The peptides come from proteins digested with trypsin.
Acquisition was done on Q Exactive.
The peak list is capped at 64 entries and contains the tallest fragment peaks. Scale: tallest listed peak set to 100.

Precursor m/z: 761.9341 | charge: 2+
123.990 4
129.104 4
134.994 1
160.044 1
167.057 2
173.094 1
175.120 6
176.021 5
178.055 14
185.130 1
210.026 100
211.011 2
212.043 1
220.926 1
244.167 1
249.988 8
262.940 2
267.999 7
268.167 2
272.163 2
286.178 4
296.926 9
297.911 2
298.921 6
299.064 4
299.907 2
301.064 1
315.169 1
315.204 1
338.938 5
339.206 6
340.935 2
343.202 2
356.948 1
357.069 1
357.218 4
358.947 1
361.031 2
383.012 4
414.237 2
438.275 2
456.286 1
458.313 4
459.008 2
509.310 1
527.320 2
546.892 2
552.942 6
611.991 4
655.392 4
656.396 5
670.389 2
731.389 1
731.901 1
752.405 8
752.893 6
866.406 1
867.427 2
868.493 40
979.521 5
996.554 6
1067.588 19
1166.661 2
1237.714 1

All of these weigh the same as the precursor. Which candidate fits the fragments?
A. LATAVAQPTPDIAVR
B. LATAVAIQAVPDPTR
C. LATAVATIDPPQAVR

Choice A (LATAVAQPTPDIAVR). Ion matches (b and y): 13 for A, 10 for B and 10 for C.

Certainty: confident, 99%
Peak assignments: 868.493: y8, 1067.588: y10, 175.120: y1, 339.206: b4-H2O, 996.554: y9, 979.521: y9-NH3, 286.178: b3, 357.218: b4, 458.313: y4, 438.275: b5-H2O, 1166.661: y11, 268.167: b3-H2O, 527.320: b6, 343.202: int. ATAV, 272.163: int. TAV, 670.389: y6, 1237.714: y12, 509.310: b6-H2O, 456.286: b5, 185.130: b2